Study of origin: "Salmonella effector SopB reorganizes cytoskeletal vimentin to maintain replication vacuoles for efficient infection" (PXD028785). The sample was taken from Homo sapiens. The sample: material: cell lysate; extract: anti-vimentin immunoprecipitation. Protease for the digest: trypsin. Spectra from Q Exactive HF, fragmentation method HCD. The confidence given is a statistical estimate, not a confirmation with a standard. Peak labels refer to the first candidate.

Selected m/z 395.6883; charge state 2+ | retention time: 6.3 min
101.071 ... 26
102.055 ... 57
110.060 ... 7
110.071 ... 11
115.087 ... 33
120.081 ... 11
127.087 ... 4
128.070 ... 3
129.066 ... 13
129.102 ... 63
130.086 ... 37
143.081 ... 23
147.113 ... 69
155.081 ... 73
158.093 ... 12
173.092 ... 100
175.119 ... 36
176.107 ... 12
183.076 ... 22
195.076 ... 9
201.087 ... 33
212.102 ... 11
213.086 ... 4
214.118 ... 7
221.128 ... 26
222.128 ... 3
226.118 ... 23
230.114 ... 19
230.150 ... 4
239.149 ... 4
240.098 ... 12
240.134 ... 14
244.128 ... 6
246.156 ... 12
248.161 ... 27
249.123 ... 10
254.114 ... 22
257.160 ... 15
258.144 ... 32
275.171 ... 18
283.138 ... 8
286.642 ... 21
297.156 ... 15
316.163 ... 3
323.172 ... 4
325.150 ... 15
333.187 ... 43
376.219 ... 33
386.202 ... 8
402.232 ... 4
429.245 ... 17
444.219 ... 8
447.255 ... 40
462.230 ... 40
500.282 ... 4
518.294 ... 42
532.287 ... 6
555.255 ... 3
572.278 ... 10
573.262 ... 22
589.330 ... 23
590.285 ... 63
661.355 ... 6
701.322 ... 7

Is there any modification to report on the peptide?
No modification to report.

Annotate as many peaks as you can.
- imm(Q), 101.071
- imm(E), 102.055
- y1-NH3, 158.093
- a2, 173.092
- y1, 175.119
- b2-H2O, 183.076
- b2, 201.087
- y2, 246.156
- y5-H2O 2+, 286.642
- y3-NH3, 316.163
- y3, 333.187
- y4-H2O, 444.219
- y4, 462.230
- y5-H2O, 572.278
- y5-NH3, 573.262
- y5, 590.285
- y6-H2O, 701.322

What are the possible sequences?
AEQESAR
Match probability: 99%

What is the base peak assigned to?
m/z 173.092 = a2; the first 2 residues (AE), charge 1+, minus CO.

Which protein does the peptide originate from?
Plectin (PLEC, Q15149), residues 2165 to 2171; it is shared, with other genes numbering 1.

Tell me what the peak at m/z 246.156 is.
At m/z 246.156 the ion is y2, which denotes the last 2 residues (AR), charge 1+.